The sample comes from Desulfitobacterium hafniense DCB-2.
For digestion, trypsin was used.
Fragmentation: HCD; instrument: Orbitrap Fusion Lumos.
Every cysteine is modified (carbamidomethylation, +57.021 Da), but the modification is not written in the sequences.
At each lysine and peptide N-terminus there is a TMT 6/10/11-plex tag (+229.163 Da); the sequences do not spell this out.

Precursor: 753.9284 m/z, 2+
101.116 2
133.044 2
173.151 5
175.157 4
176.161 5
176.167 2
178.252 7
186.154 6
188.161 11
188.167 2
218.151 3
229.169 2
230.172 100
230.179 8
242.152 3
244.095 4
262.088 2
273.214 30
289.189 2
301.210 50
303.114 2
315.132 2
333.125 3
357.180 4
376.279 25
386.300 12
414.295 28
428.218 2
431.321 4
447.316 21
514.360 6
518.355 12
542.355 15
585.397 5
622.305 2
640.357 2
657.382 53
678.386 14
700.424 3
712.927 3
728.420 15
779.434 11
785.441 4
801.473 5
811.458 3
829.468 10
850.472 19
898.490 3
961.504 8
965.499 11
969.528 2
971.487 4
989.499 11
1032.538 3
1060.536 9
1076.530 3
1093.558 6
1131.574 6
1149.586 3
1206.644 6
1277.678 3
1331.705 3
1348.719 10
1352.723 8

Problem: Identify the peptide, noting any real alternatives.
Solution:
  ALQDATCAAK, 99%

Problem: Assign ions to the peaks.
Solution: {"immonium C(cam)": 133.044, "whole tag": 230.172, "int. LQ": 242.152, "int. QD": 244.095, "int. TC": 262.088, "a1": 273.214, "b1": 301.210, "int. CAA": 303.114, "int. QDA": 315.132, "int. ATC": 333.125, "int. LQD": 357.180, "y1": 376.279, "a2": 386.300, "b2": 414.295, "int. LQDA": 428.218, "y2": 447.316, "a3": 514.360, "y3": 518.355, "b3": 542.355, "b4-NH3": 640.357, "b4": 657.382, "y4": 678.386, "a5": 700.424, "b5": 728.420, "y5": 779.434, "a6": 801.473, "b6-H2O": 811.458, "b6": 829.468, "y6": 850.472, "a7": 961.504, "y7": 965.499, "b7-H2O": 971.487, "b7": 989.499, "a8": 1032.538, "b8": 1060.536, "y8-NH3": 1076.530, "y8": 1093.558, "b9": 1131.574, "y9": 1206.644}